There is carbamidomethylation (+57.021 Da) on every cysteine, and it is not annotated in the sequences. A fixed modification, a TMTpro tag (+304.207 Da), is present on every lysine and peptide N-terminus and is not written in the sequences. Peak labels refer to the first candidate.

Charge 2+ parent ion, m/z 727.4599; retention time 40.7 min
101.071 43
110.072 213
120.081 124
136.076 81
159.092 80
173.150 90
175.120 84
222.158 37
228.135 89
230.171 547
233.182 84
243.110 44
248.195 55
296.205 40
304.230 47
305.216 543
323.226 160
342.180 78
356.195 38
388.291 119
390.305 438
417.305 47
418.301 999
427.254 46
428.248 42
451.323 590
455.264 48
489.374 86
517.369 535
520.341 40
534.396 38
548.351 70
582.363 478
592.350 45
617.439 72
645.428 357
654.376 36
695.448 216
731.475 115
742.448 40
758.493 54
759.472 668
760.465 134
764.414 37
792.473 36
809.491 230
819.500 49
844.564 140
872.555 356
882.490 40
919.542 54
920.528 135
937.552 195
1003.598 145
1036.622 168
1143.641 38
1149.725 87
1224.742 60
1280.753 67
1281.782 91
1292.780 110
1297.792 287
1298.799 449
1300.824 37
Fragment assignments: 101.071: immonium Q, 228.135: VQ internal, 243.110: QN internal, 305.216: intact tag, 342.180: VQN internal, 356.195: QNI internal, 390.305: a1, 418.301: b1, 451.323: y1, 455.264: VQNI internal, 489.374: a2, 517.369: b2, 582.363: y2, 617.439: a3, 645.428: b3, 695.448: y3, 731.475: a4, 742.448: b4-NH3, 759.472: b4, 809.491: y4, 844.564: a5, 872.555: b5, 920.528: y5-NH3, 937.552: y5, 1003.598: b6, 1036.622: y6
Ranked matches: {"LVQNIMK": 0.99}
Chemical formula: C53[13C]14H118N12[15N]4O16S | Mass error: +4.7 ppm | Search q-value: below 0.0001 | Protein's organism: Mus musculus

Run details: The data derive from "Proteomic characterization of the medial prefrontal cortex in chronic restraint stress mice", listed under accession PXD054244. Sample organism: Mus musculus. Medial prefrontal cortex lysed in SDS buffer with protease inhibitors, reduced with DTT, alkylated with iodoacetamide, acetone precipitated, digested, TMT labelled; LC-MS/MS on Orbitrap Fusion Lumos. Experimental condition: material: medial prefrontal cortex. Cleaved with trypsin. Acquisition was done on Orbitrap Fusion Lumos.